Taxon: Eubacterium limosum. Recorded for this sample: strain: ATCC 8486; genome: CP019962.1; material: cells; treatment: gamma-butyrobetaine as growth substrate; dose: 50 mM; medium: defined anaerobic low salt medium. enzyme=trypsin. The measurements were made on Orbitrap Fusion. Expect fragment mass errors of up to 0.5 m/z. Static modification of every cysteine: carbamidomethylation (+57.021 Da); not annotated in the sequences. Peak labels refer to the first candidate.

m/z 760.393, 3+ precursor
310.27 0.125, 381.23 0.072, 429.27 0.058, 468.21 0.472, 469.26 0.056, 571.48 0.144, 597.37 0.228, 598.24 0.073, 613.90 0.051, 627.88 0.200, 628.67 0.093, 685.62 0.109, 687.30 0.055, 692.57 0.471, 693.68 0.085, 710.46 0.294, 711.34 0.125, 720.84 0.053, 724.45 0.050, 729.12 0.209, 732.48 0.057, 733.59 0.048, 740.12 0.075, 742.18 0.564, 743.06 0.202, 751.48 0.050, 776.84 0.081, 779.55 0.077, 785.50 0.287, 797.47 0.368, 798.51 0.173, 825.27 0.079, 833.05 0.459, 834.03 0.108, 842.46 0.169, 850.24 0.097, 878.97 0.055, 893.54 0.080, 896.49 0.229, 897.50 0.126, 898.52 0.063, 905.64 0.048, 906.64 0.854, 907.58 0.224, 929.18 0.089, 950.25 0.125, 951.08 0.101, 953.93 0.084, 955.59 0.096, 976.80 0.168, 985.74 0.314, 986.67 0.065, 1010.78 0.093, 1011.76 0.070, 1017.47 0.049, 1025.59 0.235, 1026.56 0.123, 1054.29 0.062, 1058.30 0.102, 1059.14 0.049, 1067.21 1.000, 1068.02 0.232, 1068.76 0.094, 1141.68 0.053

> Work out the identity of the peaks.
310.27 y2; 381.23 y3; 468.21 y4; 469.26 y4 13C; 571.48 b10²⁺; 597.37 y5; 598.24 y5 13C; 627.88 b11²⁺; 692.57 b12²⁺; 710.46 y6; 742.18 b13²⁺; 785.50 b14²⁺; 797.47 y7; 798.51 y7 13C; 833.05 b15-H2O²⁺; 842.46 b7; 896.49 y8; 897.50 y8 13C; 906.64 b16²⁺; 950.25 b17²⁺; 955.59 b8; 985.74 b18²⁺; 1025.59 y9; 1058.30 b19-H2O²⁺; 1067.21 b19²⁺; 1141.68 b10

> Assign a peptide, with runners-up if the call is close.
NIDKEELIDAIEVSIESAYK (confidence 0.99)

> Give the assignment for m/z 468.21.
That's y4 at m/z 468.21, in other words the last 4 residues (SAYK), charge 1+.

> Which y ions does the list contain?
y2, y3, y4, y5, y6, y7, y8 and y9.

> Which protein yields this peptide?
Transcription termination/antitermination protein NusA (nusA, A0AAC9QXR9), residues 17 to 36.

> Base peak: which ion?
m/z 1067.21 is assigned as b19²⁺, that is, the first 19 residues (NIDKEELIDAIEVSIESAY), charge 2+.